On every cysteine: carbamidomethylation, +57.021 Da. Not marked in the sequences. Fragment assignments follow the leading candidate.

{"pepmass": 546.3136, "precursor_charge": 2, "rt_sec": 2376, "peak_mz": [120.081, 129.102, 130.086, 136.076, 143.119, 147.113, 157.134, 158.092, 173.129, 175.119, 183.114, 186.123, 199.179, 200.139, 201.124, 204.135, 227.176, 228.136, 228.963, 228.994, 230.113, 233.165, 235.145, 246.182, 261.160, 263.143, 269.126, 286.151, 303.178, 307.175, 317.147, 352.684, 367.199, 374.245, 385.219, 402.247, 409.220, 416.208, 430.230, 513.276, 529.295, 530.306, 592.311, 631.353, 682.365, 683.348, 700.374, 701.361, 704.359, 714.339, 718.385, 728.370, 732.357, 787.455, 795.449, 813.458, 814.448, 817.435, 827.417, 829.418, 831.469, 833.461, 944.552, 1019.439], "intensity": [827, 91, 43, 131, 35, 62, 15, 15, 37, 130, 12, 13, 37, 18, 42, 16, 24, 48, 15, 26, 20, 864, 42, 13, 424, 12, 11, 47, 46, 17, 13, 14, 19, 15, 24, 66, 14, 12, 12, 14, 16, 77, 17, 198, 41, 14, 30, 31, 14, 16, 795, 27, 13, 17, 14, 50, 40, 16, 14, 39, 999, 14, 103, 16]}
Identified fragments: y1 at 175.119; y2 at 303.178; y3 at 402.247; y4 at 530.306; y5 at 631.353; y6 at 718.385; y7 at 831.469; y8 at 944.552; b2 at 261.160; b3 at 374.245; y1-NH3 at 158.092; y2-NH3 at 286.151; y3-NH3 at 385.219; y4-NH3 at 513.276; y5-H2O 2+ at 307.175; y6-H2O at 700.374; y6-NH3 at 701.361; y7-H2O at 813.458; y7-NH3 at 814.448; a2 at 233.165; int. LS-CO at 173.129; int. LS-H2O at 183.114; int. LL-CO at 199.179; int. QV-CO at 200.139; int. LS at 201.124; int. LL at 227.176; int. QV at 228.136; int. TQ at 230.113; int. STQ at 317.147; int. LSTQ at 430.230; imm(F) at 120.081
Proposed sequence: FLLSTQVQR [99%]
Modifications: none; Molecular formula: C49H82N14O14; Calculated mass: 1090.6135 Da; Explained intensity: 85%; Backbone bonds with an ion: 8 of 8; Order not fixed by the main ion series: none

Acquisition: The sample: organism: Metallosphaera javensis; material: whole cells; treatment: none (host monoculture). Peptides were produced with trypsin as the protease. The instrument in this experiment was Orbitrap Exploris 480; ions were fragmented by HCD.